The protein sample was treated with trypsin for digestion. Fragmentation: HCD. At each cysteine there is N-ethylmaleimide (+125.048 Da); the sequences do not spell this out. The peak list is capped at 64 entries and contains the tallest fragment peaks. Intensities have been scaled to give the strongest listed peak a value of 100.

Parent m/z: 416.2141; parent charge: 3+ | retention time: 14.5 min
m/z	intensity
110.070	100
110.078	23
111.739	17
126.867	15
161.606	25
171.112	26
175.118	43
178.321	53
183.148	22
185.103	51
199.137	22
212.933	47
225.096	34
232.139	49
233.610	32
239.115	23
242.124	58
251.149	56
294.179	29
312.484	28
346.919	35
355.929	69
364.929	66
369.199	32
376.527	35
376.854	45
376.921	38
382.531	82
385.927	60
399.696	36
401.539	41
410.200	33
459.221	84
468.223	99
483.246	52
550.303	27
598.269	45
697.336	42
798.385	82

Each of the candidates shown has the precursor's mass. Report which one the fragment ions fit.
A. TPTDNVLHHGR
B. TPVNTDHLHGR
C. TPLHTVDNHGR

C
How many b and y ions does each candidate match? 4 for A, 4 for B and 12 for C.

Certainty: 99%
Identified fragments: 110.070 (imm H); 171.112 (a2); 175.118 (y1); 185.103 (y3 2+); 232.139 (y2); 233.610 (y4-NH3 2+); 239.115 (internal HT); 242.124 (y4 2+); 251.149 (internal LH); 294.179 (b3-H2O); 312.484 (y8 3+); 369.199 (y3); 382.531 (y10 3+); 399.696 (y7 2+); 459.221 (y8-H2O 2+); 468.223 (y8 2+); 483.246 (y4); 550.303 (b5); 598.269 (y5); 697.336 (y6); 798.385 (y7)